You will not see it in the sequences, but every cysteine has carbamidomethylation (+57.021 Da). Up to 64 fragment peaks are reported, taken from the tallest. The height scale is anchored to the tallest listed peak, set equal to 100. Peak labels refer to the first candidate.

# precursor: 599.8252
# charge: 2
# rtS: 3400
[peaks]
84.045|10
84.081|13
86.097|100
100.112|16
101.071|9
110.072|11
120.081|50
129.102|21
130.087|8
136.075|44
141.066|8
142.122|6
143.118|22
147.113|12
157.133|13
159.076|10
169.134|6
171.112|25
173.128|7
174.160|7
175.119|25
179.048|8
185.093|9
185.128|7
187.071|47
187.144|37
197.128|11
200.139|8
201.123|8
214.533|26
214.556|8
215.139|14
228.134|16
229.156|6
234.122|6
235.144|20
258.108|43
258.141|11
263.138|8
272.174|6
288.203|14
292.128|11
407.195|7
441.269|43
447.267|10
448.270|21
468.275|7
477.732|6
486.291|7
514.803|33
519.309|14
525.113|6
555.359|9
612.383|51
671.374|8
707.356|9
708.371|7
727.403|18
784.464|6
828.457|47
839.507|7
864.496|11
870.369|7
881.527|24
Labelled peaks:
175.12 → y_1
288.20 → y_2
555.36 → y_5
612.38 → y_6
727.40 → y_7
828.46 → y_8
187.07 → b_2
258.11 → b_3
159.08 → a_2
84.05 → E-H2O immonium
86.10 → L/I immonium
Possible identities: {"GEAITDGPGILR": 0.99}
PTMs: none | Chemical formula: C51H87N15O18 | Theoretical neutral mass: 1197.6354 Da | Share of listed intensity explained: 34% | Cleavages seen: 8 of 11 | Protein's organism: Mus musculus | Precursor neutral mass: 1197.636 Da

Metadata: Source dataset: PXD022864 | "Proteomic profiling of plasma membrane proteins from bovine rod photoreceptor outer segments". The study covers Bos taurus and Mus musculus. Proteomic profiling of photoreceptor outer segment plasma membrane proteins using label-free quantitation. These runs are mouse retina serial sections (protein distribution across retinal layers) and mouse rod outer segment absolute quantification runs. Sample conditions: material: retina serial section; section number: 2. Cleaved with trypsin. The instrument was Q Exactive HF, and the fragmentation method was HCD.